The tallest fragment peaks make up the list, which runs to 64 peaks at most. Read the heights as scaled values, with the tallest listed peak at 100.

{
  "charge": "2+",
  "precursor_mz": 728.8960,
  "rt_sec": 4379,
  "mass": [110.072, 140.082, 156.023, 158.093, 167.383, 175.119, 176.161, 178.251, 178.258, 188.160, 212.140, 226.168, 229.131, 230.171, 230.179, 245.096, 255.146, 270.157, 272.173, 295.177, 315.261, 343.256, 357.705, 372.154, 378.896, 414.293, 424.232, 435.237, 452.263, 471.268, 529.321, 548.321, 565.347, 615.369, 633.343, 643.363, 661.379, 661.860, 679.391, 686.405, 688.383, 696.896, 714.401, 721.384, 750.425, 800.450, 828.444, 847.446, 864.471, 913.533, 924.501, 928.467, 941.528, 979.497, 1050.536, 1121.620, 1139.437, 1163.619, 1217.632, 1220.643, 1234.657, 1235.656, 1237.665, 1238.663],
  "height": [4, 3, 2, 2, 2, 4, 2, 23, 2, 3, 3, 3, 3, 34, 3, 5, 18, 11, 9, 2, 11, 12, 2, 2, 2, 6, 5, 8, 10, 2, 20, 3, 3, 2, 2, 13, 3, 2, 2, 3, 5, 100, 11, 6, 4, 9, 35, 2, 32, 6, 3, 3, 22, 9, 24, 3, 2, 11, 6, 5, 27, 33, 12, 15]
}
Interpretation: (tmt)-LADNANLPM(ox)PR
Probability correct: 99%
Bonds covered: 9 of 10; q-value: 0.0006; From protein: Protease HtpX homolog (htpX, B8G2E4); Position in protein: 80-90; Order taken from the database: P8-M9
Fragment annotation: 158.093 -> y1-NH3 | 175.119 -> y1 | 230.171 -> intact tag | 255.146 -> y2-NH3 | 272.173 -> y2 | 315.261 -> a1 | 343.256 -> b1 | 372.154 -> int ADNA | 414.293 -> b2 | 452.263 -> y4-CH4SO | 529.321 -> b3 | 565.347 -> y5-CH4SO | 615.369 -> a4 | 643.363 -> b4 | 679.391 -> y6-CH4SO | 686.405 -> a5 | 696.896 -> p-CH4SO++ | 714.401 -> b5 | 750.425 -> y7-CH4SO | 800.450 -> a6 | 828.444 -> b6 | 864.471 -> y8-CH4SO | 913.533 -> a7 | 924.501 -> b7-NH3 | 928.467 -> y8 | 941.528 -> b7 | 979.497 -> y9-CH4SO | 1050.536 -> y10-CH4SO | 1121.620 -> b9-CH4SO

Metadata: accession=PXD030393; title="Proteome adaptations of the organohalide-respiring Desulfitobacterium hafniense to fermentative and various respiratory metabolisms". Source organism: Desulfitobacterium hafniense DCB-2. Recorded for this sample: strain: DCB-2; material: cells; extract: OFF-Gel peptide fraction; fraction: 03. The protease here was trypsin. Spectra were acquired by HCD fragmentation; the instrument was Orbitrap Fusion Lumos.